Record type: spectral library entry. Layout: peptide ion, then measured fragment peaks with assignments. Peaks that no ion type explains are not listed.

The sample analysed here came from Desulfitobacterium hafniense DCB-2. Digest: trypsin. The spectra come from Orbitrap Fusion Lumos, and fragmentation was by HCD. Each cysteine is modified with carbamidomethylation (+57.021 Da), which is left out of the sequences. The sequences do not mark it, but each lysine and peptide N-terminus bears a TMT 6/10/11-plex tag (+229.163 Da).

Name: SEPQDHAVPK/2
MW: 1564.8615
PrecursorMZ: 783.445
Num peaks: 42
110.07 57 H immonium
209.10 25 HA internal
225.10 19 DH-CO internal
226.12 18 PQ internal
230.17 299 intact tag
253.10 22 DH internal
289.21 42 a1
308.17 20 HAV internal
317.21 137 b1
324.13 31 DHA internal
341.15 49 PQD internal
376.28 126 y1
418.25 172 a2
428.24 21 b2-H2O
446.25 350 b2
462.23 75 b6(2+)
473.33 999 y2
478.21 50 PQDH internal
497.75 36 b7(2+)
543.30 24 b3
549.25 124 PQDHA internal
560.82 26 y8(2+)
572.40 116 y3
643.37 41 a4
643.44 90 y4
648.32 82 PQDHAV internal
671.36 60 b4
768.38 22 b5-H2O
774.44 32 p-H2O(2+)
780.50 93 y5
786.39 545 b5
895.45 63 a6
895.53 19 y6
905.44 14 b6-H2O
923.45 287 b6
966.49 84 a7
976.47 35 b7-H2O
994.49 342 b7
1065.56 72 a8
1075.55 13 b8-H2O
1093.56 220 b8
1120.64 81 y8
Probability correct: 99%